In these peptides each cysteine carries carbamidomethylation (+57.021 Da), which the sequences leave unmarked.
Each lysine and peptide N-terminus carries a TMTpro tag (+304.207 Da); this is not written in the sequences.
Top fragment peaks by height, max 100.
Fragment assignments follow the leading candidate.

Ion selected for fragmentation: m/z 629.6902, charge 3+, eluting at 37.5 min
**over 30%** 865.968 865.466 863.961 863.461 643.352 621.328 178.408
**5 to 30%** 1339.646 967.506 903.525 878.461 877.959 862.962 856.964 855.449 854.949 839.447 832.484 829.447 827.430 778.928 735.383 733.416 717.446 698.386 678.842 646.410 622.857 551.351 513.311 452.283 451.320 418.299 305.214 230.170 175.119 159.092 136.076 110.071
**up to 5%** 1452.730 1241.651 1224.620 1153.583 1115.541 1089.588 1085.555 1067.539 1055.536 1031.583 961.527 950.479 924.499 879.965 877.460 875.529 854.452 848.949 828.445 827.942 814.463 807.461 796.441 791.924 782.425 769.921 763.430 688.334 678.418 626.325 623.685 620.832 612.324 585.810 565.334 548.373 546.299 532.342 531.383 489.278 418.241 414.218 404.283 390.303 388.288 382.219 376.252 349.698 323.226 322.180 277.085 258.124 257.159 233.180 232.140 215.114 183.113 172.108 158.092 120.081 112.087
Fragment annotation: 112.087: imm(R-NH3), 158.092: y1-NH3, 159.092: imm(W), 175.119: y1, 215.114: y2-NH3, 232.140: y2, 258.124: internal-AW, 305.214: tag ion, 322.180: y7²⁺, 382.219: internal-RPGA, 390.303: a1, 418.241: y4, 418.299: b1, 489.278: y5, 531.383: b2, 546.299: y6, 585.810: y11²⁺, 612.324: y12-H2O²⁺, 621.328: y12²⁺, 622.857: b8²⁺, 623.685: prec-H2O³⁺, 626.325: y7-NH3, 643.352: y7, 646.410: b3, 678.842: y13²⁺, 717.446: b4, 735.383: y14²⁺, 769.921: b12-H2O²⁺, 778.928: b12²⁺, 782.425: y8-NH3, 839.447: y9-NH3, 875.529: a5, 903.525: b5, 967.506: y10-NH3, 1031.583: b6, 1153.583: y11-NH3, 1224.620: y12-NH3, 1241.651: y12, 1339.646: y13-NH3, 1452.730: y14-NH3
Peptide candidates:
- LLDAWQGRPGASVGR - 99%
Calculated mass: 1886.0447 Da
Precursor error: +2.1 ppm
Intensity explained: 43%
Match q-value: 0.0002
Protein: Myeloid differentiation primary response protein MyD88 (MYD88, Q99836)
Location: 74-88
Neutral mass: 1886.049 Da
Residues whose order the peaks leave open: G7-R8

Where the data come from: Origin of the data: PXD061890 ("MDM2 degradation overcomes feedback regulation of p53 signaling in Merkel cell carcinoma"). Source organism: Homo sapiens. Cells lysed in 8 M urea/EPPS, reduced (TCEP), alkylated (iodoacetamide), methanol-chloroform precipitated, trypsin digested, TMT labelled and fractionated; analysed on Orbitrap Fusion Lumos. The sample was digested using trypsin. MS/MS on Orbitrap Fusion Lumos, fragmentation by HCD.